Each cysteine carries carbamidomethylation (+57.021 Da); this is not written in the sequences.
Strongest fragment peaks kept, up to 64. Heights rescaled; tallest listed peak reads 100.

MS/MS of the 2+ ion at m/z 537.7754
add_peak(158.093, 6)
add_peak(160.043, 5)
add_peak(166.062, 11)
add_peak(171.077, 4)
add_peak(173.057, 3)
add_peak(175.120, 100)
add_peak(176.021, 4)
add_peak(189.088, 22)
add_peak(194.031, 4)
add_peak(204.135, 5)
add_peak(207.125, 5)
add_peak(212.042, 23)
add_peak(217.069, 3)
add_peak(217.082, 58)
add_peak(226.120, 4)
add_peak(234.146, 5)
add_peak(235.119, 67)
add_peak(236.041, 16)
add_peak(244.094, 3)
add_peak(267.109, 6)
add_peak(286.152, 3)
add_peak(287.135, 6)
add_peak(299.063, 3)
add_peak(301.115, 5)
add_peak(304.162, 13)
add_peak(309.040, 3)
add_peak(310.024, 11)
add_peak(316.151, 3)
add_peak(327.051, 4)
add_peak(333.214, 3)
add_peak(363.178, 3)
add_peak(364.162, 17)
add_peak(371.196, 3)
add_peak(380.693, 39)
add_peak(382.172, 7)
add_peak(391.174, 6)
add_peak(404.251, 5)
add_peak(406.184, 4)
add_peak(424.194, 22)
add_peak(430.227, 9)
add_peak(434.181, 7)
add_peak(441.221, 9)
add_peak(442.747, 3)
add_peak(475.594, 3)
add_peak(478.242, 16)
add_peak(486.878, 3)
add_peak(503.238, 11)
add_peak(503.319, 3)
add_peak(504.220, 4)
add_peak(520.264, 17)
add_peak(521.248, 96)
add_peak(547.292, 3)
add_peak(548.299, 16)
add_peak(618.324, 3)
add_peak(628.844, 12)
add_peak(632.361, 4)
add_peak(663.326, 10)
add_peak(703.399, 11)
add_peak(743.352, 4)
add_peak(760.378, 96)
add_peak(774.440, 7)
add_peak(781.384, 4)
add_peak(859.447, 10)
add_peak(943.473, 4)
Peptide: GDQAAEVAVSK
Conf.: 90%
Other candidates: none
Modified residues: none
Error: +0.9 ppm
Cleavages seen: 8 of 10
Protein's organism: Chlamydomonas reinhardtii
Peptide ends: one end was not made by the enzyme
Explained peaks: 173.057 (b2); 234.146 (y2); 301.115 (b3); 333.214 (y3); 404.251 (y4); 442.747 (y9-H2O++); 503.319 (y5); 632.361 (y6); 703.399 (y7); 774.440 (y8)

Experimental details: Derived from Chlamydomonas reinhardtii. The study examines how the LHC-like protein LHL4, induced by UV-B and blue light photoreceptor signalling in Chlamydomonas reinhardtii, protects photosystem II under light stress. Crosslinking mass spectrometry was applied to LHL4-containing blue native gel bands from thylakoids to map its interaction with monomeric photosystem II core complexes. Proteolysis was carried out with trypsin. The mass spectrometer used for acquisition was Orbitrap Exploris 480.